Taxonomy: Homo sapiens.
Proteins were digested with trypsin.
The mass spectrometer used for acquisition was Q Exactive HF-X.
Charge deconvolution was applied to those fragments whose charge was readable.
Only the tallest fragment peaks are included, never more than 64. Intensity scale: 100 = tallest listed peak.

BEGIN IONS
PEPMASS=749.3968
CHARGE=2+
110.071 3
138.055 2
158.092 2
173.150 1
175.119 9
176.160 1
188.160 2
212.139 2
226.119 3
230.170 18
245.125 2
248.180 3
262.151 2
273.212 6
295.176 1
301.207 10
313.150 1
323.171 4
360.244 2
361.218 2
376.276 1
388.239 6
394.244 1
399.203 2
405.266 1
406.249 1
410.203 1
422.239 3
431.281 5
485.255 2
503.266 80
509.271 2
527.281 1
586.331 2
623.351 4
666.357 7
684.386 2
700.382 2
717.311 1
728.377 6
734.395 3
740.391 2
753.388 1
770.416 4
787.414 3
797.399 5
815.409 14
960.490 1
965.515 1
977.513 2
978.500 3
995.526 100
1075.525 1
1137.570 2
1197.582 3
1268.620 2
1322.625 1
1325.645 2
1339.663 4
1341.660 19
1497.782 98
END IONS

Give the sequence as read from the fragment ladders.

Taking the precursor at m/z 749.3968 with its charge of 2+, we get a neutral mass of 1496.779 Da.

Take water plus a proton (19.018) as the start and read the y series from the C-terminus:
y1 175.119: +156.101 = R
y2 262.151: +87.032 = S
y3 361.218: +99.067 = V
y5 586.331: +225.113 = possibly P + Q (order not shown)
y7 770.416: +184.085 = possibly P + S (order not shown)
y9 995.526: +225.110 = possibly P + Q (order not shown)
y11 1197.582: +202.056 = possibly D + S (order not shown)
Subtract the last y ion from the whole peptide (MH+): 300.20 = A with the terminal +229.16

In the b series, reading runs from the N-terminus and begins at a proton (1.007):
b1 301.207: +300.200 = A with the terminal +229.16
b2 388.239: +87.032 = S
b3 503.266: +115.027 = D
b5 728.377: +225.111 = possibly P + Q (order not shown)
b6 815.409: +87.032 = S
b? 1137.570: +322.161 = residues left unassigned
Interval from the last b ion to the full peptide (MH+ less H2O): 342.21 = residues left unassigned

Joining the ladders at b 815.409 and y 586.331: 97.05 = P

Sequence with mass gaps: [TMT6plex]-ASD<gap 225.111>SP<gap 225.113>VSR.

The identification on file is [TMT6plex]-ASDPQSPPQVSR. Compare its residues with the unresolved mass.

PQ weighs 225.111, for the gap of 225.111.
PQ weighs 225.111, for the gap of 225.113.
The peptide's calculated mass is 1496.779 Da.

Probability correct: 0.99
Ions assigned:
y1	175.119
y2	262.151
y3	361.218
y5	586.331
y7	770.416
y9	995.526
y11	1197.582
b1	301.207
b2	388.239
b3	503.266
b5	728.377
b6	815.409
b9	1137.570
y1-NH3	158.092
y2-NH3	245.125
y6-NH3	666.357
y7-NH3	753.388
y9-H2O	977.513
y9-NH3	978.500
b3-H2O	485.255
b6-H2O	797.399
a1	273.212
a2	360.244
a5	700.382
a6	787.414
precursor-H2O++	740.391
precursor	1497.782
int(PQ)	226.119
int(PQS)	313.150
int(PPQ)	323.171
int(PQSP)	410.203
int(PPQV)	422.239
int(PPQVS)	509.271
cleaved tag	230.170